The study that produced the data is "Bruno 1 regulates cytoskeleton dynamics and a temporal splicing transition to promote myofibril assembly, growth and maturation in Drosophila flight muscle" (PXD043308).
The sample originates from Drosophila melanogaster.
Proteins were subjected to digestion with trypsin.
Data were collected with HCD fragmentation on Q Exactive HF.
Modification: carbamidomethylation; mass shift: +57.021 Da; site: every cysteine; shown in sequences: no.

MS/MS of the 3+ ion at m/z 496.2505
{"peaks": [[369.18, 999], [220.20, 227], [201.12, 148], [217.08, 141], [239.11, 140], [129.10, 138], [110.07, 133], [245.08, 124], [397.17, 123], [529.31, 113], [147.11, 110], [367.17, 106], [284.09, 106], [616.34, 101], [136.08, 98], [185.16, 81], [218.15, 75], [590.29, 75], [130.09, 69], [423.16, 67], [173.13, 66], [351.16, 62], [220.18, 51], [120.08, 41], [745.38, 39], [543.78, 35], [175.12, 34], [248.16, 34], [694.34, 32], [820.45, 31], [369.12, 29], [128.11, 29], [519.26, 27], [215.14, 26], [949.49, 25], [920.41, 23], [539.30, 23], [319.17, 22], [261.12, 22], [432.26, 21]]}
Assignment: VTAEHESAAETLTK
Confidence in the match: high
Mods: none
Backbone bonds with an ion: 7 of 13
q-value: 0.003
Residues whose order the peaks leave open: A3-E4, S7-L12
Fragment assignments: b(2) = 201.12, y(1)-H2O = 129.10, imm(H) = 110.07, y(1) = 147.11, y(1)-NH3 = 130.09, a(2) = 173.13, y(10)²⁺ = 543.78, y(2) = 248.16, y(13)²⁺ = 694.34, y(8) = 820.45, y(9) = 949.49